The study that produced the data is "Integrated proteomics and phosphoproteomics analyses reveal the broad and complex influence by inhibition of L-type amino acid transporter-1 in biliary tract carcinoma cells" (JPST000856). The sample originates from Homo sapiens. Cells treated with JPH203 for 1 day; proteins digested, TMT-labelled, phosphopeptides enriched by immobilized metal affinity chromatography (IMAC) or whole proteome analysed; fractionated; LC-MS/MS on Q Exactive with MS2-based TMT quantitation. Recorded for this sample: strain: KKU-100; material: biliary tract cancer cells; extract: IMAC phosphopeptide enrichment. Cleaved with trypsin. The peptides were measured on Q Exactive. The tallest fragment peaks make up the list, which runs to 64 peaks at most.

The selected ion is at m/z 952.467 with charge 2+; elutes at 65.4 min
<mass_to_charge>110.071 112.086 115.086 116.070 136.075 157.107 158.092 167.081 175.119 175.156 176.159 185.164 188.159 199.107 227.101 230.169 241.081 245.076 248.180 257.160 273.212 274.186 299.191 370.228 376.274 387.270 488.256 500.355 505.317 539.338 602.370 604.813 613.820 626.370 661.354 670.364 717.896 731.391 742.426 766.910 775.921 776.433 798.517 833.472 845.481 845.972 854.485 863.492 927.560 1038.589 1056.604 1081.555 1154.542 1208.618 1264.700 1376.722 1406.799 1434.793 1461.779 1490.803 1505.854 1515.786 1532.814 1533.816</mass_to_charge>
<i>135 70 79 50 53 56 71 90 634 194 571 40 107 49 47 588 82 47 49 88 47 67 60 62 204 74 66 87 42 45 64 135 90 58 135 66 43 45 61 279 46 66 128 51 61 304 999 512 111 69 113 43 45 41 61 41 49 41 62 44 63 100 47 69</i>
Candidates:
- [TMT6plex]-S[Phospho]QS[Phospho]REEQAVLLVR (99%)
Calculated monoisotopic mass: 1902.9168 Da | Intensity explained: 27% | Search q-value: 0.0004 | From protein: GAS2-like protein 1 (GAS2L1, Q99501) | Species: Homo sapiens | Residues the ladder does not order: S1-R4, Q7-V9
Ion assignments:
immonium R-NH3: 112.086
y1-H2O: 157.107
y1-NH3: 158.092
y1: 175.119
intact tag: 230.169
y2-NH3: 257.160
y2: 274.186
y3: 387.270
y4: 500.355
y7: 798.517
y8: 927.560
y9-H2O: 1038.589
y9: 1056.604